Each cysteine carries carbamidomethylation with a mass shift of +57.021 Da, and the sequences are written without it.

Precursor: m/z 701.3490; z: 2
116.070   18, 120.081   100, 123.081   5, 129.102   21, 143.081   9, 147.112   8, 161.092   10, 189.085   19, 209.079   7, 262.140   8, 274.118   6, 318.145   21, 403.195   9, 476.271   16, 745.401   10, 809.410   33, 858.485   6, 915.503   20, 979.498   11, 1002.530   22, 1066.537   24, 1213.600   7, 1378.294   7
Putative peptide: STFSGISM[Oxidation]VTLDK (99%)
Share of listed intensity explained: 79%
Cleavages seen: 7 of 12
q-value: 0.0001
From protein: Uncharacterized protein (CHLRE_02g086600v5, A8I8N5)
Protein's organism: Chlamydomonas reinhardtii
Measured neutral mass: 1400.683 Da
Residues whose order the peaks leave open: S1-T2, G5-I6, S7-V9, T10-L11
Annotation: 120.081 is F immonium | 129.102 is y1-H2O | 147.112 is y1 | 161.092 is a2 | 189.085 is b2 | 262.140 is y2 | 318.145 is b3-H2O | 476.271 is y4 | 745.401 is y7-CH4SO | 809.410 is y7 | 858.485 is y8-CH4SO | 915.503 is y9-CH4SO | 979.498 is y9 | 1066.537 is y10 | 1213.600 is y11

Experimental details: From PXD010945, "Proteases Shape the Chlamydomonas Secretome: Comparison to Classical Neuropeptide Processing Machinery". The sample analysed here came from Chlamydomonas reinhardtii. Recorded for this sample: material: soluble secretome of mating gametes; extract: SDS-PAGE gel slice, tryptic digest. Proteins were cut into peptides with trypsin. Recorded on Orbitrap Fusion.